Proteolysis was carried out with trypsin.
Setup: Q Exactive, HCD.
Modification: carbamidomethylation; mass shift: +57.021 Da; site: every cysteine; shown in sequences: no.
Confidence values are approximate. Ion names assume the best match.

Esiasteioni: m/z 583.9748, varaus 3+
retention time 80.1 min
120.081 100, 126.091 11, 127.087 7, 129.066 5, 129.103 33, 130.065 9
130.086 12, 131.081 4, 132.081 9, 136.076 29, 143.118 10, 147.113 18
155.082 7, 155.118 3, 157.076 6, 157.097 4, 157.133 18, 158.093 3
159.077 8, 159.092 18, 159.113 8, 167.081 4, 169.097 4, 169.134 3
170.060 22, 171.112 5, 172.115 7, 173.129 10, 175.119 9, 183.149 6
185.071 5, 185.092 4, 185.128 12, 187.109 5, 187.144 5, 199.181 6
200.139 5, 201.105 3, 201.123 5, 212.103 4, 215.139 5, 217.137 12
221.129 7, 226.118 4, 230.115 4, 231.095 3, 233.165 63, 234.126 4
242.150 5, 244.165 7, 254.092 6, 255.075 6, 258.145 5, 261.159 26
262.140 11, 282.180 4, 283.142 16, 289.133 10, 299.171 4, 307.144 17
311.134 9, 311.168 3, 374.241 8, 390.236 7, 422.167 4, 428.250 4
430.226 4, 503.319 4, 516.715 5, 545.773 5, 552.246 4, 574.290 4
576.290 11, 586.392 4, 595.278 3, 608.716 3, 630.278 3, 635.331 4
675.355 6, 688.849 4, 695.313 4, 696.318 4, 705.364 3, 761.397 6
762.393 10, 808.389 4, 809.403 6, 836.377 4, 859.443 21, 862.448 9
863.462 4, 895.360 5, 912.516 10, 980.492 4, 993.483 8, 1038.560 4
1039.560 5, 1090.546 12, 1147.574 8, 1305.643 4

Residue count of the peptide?
16 residues in total.

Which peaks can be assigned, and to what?
m/z 120.081: imm(F)
m/z 129.103: y1-H2O
m/z 130.086: y1-NH3
m/z 147.113: y1
m/z 187.109: y3-NH3(2+)
m/z 212.103: internal AGT-H2O
m/z 230.115: internal AGT
m/z 233.165: a2
m/z 242.150: internal IAG
m/z 261.159: b2
m/z 262.140: y2
m/z 374.241: b3
m/z 390.236: y3
m/z 503.319: y4
m/z 545.773: y9(2+)
m/z 574.290: y10(2+)
m/z 688.849: y13(2+)
m/z 761.397: y6
m/z 862.448: y7
m/z 993.483: y8
m/z 1090.546: y9
m/z 1147.574: y10
m/z 1305.643: y12

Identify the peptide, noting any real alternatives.
FIIAGTGPMTEELKDK
Confidence: high

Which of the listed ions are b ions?
b2 and b3.

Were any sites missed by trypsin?
1 skipped, after K14.

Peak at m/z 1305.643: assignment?
m/z 1305.643 is labelled y12, which refers to the last 12 residues (GTGPMTEELKDK), charge 1+.